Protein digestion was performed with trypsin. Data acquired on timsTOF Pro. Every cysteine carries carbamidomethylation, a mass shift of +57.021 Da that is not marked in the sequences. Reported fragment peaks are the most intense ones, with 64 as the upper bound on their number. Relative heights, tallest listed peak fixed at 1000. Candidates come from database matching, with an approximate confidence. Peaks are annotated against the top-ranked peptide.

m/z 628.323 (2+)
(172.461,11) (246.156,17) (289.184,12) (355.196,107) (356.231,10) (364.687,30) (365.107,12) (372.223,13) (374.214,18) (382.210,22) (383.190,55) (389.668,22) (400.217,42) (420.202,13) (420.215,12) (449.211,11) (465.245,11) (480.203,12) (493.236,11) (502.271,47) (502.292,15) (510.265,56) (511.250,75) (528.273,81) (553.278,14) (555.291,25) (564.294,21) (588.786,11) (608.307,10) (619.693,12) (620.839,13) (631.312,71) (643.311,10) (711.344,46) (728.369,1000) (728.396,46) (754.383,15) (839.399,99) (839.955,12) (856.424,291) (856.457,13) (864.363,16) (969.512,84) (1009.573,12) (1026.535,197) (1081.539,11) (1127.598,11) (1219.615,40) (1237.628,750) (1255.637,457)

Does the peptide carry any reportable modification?
Negative.

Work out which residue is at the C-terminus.
That is arginine (R).

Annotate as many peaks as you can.
y6 728.369 | parent 1255.637 | y7 856.424 | y9 1026.535 | y7-NH3 839.399 | y8 969.512 | b5 528.273 | b5-NH3 511.250 | y5 631.312 | b5-H2O 510.265 | b4-NH3 383.190 | y4 502.271 | y6-NH3 711.344 | b4 400.217 | y6++ 364.687 | y10-H2O++ 555.291 | b4-H2O 382.210 | y10++ 564.294 | y3 374.214 | y2 246.156 | b7 754.383 | y7-NH3++ 420.202 | a4 372.223 | b10 1081.539 | y10 1127.598 | b6-NH3 608.307

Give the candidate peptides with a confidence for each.
#1 QTGLQPEQQAR - very strong

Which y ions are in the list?
y2, y3, y4, y5, y6, y7, y8, y9 and y10.